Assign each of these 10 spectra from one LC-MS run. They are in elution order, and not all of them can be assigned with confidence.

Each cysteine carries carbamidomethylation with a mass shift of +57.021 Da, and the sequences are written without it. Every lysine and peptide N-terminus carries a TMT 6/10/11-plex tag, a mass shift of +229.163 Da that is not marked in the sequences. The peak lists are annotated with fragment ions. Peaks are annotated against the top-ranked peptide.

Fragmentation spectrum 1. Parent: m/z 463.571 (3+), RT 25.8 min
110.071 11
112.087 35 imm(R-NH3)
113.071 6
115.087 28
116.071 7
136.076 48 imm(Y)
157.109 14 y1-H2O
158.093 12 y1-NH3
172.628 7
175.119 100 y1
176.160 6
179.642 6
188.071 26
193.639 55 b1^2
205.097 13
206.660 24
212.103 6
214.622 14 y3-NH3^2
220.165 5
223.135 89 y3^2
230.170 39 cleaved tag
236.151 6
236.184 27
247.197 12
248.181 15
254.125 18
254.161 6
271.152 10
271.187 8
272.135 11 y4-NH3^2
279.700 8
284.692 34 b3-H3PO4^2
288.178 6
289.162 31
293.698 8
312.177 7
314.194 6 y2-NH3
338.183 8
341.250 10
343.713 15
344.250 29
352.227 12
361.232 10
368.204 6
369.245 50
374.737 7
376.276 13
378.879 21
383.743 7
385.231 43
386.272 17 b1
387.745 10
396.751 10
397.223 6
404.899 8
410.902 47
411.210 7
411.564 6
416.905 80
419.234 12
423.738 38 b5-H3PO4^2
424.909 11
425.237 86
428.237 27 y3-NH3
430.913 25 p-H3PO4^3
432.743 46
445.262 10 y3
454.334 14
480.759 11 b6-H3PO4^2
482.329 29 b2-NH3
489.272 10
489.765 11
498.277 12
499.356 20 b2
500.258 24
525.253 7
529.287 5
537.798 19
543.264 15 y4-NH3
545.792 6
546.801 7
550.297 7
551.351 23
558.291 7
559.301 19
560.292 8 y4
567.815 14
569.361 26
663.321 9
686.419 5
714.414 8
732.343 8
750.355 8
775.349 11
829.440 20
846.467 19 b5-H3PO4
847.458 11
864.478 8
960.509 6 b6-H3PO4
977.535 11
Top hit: RLS[Phospho]YDNRR, probability 99%
Residues whose order the peaks leave open: S3-Y4, N6-R7

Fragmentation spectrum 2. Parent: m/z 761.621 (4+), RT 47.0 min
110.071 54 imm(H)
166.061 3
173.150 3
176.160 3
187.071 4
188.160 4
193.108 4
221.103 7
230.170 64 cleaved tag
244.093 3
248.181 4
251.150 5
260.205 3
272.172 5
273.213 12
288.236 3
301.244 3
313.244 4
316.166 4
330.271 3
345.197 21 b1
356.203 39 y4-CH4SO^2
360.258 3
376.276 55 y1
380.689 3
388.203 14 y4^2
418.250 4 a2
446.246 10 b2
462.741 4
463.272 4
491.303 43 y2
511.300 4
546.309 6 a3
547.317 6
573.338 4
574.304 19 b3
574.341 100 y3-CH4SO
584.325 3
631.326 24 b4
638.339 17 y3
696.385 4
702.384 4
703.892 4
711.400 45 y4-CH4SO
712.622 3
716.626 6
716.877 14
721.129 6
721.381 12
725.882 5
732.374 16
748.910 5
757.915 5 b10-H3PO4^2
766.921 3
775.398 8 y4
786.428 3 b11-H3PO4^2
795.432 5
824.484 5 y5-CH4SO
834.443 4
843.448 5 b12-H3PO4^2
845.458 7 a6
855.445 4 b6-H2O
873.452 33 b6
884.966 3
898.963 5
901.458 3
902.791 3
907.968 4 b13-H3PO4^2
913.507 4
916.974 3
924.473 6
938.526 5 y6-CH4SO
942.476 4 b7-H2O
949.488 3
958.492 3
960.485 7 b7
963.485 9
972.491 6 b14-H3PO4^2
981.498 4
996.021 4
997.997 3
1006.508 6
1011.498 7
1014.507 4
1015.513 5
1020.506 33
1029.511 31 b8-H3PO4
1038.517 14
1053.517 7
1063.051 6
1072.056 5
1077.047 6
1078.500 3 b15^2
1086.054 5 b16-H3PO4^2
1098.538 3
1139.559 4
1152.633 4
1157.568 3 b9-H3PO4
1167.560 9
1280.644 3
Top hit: DTQGELSS[Phospho]QKGNEENIHM[Oxidation]DK, probability 90%; DTQGELS[Phospho]SQKGNEENIHM[Oxidation]DK, probability 5%
Residues whose order the peaks leave open: E5-L6, S8-N15

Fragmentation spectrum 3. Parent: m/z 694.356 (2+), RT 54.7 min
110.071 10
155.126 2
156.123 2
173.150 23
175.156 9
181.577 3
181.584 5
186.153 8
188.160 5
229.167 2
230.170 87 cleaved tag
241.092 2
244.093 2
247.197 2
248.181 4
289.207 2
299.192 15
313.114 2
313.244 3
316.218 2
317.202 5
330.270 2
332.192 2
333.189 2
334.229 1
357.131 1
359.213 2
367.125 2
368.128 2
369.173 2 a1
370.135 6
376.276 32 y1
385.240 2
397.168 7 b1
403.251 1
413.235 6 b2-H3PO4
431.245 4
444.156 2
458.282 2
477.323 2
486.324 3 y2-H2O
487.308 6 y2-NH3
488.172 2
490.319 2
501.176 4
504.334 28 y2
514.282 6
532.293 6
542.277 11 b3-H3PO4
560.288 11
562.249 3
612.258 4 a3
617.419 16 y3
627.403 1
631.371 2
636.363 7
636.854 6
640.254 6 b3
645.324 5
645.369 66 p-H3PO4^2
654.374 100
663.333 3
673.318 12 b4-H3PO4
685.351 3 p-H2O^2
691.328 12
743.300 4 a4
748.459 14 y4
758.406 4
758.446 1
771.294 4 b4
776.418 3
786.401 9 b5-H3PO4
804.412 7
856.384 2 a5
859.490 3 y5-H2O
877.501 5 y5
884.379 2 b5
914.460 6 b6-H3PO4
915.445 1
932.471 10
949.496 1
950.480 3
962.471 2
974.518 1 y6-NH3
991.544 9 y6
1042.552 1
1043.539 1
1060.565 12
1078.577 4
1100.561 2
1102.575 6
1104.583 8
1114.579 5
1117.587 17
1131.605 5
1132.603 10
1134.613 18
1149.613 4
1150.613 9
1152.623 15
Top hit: S[Phospho]NEMIQK, probability 99%
Residues whose order the peaks leave open: none

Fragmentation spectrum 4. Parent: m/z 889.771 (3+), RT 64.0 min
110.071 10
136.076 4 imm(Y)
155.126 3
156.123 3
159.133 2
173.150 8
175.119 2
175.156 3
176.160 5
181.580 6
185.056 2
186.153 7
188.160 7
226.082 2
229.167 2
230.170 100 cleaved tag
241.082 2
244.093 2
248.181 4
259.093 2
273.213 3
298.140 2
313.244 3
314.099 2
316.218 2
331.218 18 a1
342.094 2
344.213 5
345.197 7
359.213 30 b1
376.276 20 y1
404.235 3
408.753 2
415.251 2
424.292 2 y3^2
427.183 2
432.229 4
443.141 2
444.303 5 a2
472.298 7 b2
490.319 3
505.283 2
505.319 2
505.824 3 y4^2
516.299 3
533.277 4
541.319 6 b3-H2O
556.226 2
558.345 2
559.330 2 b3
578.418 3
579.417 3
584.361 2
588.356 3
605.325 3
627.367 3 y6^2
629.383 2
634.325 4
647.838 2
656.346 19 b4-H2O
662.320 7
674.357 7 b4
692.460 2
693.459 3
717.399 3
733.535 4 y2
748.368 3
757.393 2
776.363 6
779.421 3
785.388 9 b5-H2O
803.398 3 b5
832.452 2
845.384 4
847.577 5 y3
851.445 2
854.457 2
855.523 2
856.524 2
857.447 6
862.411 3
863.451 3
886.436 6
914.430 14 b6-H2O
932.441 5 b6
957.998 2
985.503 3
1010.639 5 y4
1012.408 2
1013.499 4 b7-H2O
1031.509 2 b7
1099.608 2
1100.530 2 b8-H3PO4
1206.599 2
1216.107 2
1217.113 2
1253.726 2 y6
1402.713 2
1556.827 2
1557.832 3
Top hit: ELSDEEVS[Phospho]SENEYNKK, probability 75%; ELSDEEVSS[Phospho]ENEYNKK, probability 20%

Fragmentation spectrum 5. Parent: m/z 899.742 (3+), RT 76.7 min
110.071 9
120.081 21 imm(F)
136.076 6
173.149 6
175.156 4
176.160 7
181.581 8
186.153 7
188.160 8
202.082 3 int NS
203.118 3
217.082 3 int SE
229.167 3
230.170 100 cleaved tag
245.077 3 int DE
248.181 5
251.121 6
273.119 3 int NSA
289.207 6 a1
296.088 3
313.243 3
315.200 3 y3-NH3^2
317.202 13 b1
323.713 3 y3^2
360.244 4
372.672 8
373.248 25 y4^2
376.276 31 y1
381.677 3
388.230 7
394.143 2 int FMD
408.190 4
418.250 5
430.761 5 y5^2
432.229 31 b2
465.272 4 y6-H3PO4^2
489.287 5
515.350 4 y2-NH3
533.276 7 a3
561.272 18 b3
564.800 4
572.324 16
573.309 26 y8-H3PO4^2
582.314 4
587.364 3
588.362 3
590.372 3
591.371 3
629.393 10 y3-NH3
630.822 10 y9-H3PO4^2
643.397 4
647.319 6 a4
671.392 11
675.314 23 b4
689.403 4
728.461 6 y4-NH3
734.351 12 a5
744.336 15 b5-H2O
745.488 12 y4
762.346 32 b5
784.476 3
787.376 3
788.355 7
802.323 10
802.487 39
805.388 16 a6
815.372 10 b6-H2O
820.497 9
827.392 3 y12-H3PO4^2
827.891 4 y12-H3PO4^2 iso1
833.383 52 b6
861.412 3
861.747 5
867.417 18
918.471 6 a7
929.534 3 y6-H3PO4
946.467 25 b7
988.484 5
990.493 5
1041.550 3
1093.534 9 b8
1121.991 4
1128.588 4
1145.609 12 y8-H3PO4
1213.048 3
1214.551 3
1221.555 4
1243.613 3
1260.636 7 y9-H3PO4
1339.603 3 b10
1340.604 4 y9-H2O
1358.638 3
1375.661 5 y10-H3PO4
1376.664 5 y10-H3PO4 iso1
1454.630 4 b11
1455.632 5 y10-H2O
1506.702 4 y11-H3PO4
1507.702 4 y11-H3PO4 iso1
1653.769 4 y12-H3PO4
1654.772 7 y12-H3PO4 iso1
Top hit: SDENSAIFMDDSES[Phospho]DVNRK, probability 95%
Residues whose order the peaks leave open: M9-D10, S12-S14, N17-R18

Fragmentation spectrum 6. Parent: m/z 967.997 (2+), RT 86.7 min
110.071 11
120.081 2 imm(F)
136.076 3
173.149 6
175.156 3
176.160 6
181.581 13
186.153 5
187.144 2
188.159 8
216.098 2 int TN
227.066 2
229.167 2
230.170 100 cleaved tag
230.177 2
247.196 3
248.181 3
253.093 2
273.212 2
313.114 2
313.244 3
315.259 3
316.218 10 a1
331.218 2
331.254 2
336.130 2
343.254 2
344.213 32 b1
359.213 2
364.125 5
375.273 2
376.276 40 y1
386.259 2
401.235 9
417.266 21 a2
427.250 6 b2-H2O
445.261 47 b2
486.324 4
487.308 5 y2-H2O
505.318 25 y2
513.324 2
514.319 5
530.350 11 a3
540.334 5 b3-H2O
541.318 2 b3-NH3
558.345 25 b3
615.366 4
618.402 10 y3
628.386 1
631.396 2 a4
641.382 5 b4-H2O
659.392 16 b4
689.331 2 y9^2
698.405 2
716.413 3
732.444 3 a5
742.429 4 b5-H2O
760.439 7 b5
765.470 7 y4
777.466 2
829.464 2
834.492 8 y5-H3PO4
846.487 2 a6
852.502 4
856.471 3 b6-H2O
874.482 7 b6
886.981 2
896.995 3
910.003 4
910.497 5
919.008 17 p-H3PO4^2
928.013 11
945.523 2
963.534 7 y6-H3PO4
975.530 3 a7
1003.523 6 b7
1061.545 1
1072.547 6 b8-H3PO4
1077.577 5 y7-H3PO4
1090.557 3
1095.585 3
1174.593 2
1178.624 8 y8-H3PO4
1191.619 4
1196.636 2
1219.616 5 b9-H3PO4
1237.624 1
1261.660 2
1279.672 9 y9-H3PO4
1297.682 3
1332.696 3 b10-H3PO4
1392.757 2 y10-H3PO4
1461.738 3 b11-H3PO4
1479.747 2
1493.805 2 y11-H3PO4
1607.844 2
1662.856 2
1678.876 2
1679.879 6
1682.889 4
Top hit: NTITTNES[Phospho]FIEK, probability 99%
Residues whose order the peaks leave open: none

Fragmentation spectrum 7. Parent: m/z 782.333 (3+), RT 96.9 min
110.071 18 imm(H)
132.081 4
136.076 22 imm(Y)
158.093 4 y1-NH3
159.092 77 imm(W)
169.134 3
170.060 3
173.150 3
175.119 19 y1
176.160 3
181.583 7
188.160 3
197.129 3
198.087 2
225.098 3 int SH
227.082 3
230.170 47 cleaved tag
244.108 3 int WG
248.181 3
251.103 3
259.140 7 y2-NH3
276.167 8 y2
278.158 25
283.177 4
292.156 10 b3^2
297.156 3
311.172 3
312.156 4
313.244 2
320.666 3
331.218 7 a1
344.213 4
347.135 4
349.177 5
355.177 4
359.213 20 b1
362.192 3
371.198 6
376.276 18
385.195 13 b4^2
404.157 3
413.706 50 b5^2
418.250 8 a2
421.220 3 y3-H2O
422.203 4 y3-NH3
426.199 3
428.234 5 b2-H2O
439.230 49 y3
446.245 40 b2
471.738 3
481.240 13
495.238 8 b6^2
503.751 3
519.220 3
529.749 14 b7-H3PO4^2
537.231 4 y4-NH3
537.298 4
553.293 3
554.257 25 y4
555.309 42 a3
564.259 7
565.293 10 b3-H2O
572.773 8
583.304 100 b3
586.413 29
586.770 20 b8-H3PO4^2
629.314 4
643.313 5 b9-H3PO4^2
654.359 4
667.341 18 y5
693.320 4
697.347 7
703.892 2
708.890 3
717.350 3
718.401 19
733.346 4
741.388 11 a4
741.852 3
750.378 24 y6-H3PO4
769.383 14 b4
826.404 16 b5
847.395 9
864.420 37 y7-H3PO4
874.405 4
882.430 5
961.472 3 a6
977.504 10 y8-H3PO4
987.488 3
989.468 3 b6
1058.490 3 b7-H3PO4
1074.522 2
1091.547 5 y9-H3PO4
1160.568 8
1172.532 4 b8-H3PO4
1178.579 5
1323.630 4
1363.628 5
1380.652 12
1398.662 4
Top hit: ESHWGYS[Phospho]NLNT[Phospho]IDYTR, probability 99%
Residues whose order the peaks leave open: S7-T11

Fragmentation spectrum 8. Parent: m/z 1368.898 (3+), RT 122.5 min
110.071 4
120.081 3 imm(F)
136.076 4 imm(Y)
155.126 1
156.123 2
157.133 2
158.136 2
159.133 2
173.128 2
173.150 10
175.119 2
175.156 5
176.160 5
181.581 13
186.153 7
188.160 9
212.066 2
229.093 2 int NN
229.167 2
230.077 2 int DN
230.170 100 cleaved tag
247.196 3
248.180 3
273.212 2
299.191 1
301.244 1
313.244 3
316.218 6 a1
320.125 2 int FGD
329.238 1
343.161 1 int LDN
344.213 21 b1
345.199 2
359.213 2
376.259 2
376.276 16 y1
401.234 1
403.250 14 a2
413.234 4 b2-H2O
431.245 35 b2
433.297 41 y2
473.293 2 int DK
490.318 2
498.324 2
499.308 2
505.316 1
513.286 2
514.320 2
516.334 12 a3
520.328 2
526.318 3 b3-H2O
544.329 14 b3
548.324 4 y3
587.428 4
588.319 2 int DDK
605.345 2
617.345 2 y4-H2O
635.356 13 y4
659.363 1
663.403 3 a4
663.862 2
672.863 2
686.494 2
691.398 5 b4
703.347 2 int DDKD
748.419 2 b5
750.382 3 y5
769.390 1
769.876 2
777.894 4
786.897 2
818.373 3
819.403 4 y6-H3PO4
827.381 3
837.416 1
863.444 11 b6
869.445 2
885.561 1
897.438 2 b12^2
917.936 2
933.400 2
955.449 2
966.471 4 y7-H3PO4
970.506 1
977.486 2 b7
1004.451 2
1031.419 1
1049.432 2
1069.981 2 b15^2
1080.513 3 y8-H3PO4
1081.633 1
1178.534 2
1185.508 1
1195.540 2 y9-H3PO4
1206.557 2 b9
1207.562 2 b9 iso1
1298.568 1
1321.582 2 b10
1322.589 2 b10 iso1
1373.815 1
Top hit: NSIFGDNNDDKDDDDDDS[Phospho]YLDNFS[Phospho]DSDGK, probability 55%; NSIFGDNNDDKDDDDDDSY[Phospho]LDNFS[Phospho]DSDGK, probability 40%

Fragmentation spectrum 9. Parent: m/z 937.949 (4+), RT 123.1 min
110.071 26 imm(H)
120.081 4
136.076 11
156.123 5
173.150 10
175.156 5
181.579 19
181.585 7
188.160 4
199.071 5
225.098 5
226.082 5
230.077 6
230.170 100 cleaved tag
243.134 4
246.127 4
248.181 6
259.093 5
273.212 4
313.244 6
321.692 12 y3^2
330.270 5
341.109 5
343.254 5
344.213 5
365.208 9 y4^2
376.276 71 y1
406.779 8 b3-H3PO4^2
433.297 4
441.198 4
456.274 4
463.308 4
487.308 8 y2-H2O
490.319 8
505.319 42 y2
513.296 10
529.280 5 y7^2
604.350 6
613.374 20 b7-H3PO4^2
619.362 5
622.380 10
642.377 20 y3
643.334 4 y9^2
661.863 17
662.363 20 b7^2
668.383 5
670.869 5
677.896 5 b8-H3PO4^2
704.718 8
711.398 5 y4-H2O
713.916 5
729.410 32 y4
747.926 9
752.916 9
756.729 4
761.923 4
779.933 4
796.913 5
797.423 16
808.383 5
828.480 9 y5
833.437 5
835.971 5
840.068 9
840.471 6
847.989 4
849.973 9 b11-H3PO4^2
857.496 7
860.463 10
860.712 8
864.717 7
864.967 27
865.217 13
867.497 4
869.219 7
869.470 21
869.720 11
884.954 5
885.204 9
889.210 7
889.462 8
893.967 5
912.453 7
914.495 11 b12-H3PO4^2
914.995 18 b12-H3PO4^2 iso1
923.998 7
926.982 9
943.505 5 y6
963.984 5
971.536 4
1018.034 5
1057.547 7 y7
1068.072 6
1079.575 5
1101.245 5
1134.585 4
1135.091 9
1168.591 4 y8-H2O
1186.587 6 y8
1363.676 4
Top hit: RKS[Phospho]NALDEACLELS[Phospho]EEVENDVSHEK, probability 99%
Residues whose order the peaks leave open: R1-D7, E8-E16

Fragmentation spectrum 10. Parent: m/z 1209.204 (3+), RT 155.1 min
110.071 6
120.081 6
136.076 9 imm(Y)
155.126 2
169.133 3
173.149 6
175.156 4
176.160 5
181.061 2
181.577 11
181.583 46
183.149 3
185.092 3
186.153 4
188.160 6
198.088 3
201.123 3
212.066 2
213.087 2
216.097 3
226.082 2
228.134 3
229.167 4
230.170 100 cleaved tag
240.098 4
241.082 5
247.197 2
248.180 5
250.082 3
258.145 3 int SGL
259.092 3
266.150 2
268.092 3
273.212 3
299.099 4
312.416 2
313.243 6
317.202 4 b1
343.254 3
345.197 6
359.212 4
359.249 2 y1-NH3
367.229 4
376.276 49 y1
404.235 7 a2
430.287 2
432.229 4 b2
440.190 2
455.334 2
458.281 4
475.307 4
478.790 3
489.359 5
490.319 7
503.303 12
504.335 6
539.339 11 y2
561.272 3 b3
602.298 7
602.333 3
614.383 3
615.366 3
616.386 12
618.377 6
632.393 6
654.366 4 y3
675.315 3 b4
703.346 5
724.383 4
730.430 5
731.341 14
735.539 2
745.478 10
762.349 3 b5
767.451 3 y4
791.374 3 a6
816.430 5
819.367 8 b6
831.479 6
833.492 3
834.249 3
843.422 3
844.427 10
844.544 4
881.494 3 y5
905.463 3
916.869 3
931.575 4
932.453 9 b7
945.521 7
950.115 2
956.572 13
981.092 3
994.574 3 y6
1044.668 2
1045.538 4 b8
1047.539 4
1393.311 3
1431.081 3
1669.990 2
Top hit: SDENSGLLGTDSNS[Phospho]TIMNNEY[Phospho]LNLDYK, probability 15%; SDENSGLLGTDSNS[Phospho]T[Phospho]IMNNEYLNLDYK, probability 15%; SDENSGLLGTDS[Phospho]NS[Phospho]TIMNNEYLNLDYK, probability 10%; SDENSGLLGTDSNST[Phospho]IMNNEY[Phospho]LNLDYK, probability 10%

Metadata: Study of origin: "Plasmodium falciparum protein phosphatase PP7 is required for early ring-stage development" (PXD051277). The sample was obtained from Plasmodium falciparum 3D7. The sample: strain: 3D7 DiCre PP7-HA:loxP; material: schizonts (saponin-lysed parasite pellet); medium: RPMI 1640 with Albumax II in human erythrocytes; extract: SMOAC phosphopeptide enrichment, basic reversed-phase fractionation; tmt channels: vehicle (DMSO) vs rapamycin-induced PP7 disruption, 5 each; fraction: fraction 4. Protein cleavage by trypsin. The spectra come from Orbitrap Eclipse, and fragmentation was by HCD.